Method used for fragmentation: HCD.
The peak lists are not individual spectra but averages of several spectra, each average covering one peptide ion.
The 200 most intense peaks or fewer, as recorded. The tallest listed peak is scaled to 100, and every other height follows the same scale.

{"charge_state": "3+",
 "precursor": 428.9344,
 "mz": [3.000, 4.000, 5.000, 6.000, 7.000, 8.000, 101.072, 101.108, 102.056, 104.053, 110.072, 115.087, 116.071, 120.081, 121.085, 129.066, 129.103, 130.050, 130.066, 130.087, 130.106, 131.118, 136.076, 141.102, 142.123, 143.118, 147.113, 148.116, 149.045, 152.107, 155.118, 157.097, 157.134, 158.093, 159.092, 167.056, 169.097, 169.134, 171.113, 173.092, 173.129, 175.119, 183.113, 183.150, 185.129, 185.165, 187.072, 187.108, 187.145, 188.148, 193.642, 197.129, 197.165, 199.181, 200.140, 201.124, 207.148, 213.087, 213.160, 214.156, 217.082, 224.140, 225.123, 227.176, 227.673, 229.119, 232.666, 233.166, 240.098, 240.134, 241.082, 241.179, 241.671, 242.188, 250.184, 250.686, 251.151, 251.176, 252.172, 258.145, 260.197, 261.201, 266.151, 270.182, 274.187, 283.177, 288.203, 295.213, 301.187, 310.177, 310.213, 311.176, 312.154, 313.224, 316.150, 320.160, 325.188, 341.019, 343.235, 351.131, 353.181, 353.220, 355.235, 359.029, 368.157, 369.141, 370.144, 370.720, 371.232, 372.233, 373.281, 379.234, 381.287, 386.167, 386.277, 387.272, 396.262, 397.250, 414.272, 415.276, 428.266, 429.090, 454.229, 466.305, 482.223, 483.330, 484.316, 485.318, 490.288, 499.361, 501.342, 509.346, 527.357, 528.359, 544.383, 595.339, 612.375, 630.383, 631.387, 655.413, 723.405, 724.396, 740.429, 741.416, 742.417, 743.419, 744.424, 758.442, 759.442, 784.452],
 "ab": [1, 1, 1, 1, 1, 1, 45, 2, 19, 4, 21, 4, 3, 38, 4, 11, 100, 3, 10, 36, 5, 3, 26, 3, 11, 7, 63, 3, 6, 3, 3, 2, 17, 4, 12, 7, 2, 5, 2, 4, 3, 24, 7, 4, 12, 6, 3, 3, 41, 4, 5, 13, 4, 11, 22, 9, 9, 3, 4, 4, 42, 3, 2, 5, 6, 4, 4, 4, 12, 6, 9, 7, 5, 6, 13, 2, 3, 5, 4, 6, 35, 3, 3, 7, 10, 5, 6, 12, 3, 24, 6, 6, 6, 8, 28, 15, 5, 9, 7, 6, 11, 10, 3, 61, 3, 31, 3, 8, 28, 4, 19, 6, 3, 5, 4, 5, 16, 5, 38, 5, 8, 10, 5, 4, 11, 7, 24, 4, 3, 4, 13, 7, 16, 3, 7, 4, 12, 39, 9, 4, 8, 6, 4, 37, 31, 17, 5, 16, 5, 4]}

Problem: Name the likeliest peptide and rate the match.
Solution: AKLTLQEQLLK
Probability: 99%

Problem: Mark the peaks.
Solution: imm(Q) 101.072; imm(K) 101.108; imm(E) 102.056; y1-18 129.103; y1-17 130.087; y1 147.113; y1 iso1 148.116; b2-17 183.113; y3^2 187.145; b2 200.140; y2-18 242.188; y4^2 251.176; y2 260.197; y2 iso1 261.201; b3-18 295.213; b3 313.224; internal KLT 343.235; internal QLL 355.235; internal QEQ-18 368.157; y6-18^2 370.720; y3 373.281; internal QEQ 386.167; a4 386.277; b4-18 396.262; b4 414.272; b4 iso1 415.276; y4-18 483.330; y4-17 484.316; y4-17 iso1 485.318; a5 499.361; y4 501.342; b5-18 509.346; b5 527.357; b5 iso1 528.359; y5-18 612.375; y5 630.383; y5 iso1 631.387; b6 655.413; y6-18 740.429; y6-17 741.416; y6-17 iso1 742.417; y6-17 iso2 743.419; y6-17 iso3 744.424; y6 758.442; y6 iso1 759.442; b7 784.452

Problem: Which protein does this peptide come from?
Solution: Uncharacterized protein YaiL (yaiL, P51024), residues 2 to 12.

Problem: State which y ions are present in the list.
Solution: y1, y2, y3, y4, y5 and y6.